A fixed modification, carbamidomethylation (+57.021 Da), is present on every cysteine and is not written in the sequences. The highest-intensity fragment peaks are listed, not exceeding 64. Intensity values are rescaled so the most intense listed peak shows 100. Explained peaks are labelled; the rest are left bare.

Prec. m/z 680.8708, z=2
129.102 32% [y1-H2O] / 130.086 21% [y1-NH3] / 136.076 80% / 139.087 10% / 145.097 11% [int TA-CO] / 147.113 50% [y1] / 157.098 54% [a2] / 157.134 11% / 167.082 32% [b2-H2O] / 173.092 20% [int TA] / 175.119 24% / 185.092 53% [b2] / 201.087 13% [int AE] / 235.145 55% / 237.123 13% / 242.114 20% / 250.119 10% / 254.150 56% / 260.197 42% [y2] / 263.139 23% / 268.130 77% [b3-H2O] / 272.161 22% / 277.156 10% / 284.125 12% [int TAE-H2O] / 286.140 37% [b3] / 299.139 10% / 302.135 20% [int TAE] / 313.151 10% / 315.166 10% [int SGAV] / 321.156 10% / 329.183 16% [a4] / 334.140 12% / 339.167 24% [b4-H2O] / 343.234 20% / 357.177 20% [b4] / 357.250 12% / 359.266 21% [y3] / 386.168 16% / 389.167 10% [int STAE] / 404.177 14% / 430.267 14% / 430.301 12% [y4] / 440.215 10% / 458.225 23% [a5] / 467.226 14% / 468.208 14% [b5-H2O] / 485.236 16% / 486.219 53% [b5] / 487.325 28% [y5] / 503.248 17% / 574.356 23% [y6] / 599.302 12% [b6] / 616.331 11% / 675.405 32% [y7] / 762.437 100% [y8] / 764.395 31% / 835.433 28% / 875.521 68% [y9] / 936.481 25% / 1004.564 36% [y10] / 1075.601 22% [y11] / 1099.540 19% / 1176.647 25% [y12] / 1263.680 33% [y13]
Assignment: PSTAEISTSGAVLK
Confidence: 0.99
Calculated mass: 1359.7246 Da; Explained intensity: 63%; From protein: Contactin-1 (CNTN1, Q12860); Residues: 283-296; Organism: Homo sapiens; Stretches of unproven order: none

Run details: The biological material was derived from Homo sapiens. Fragmentation mode: HCD.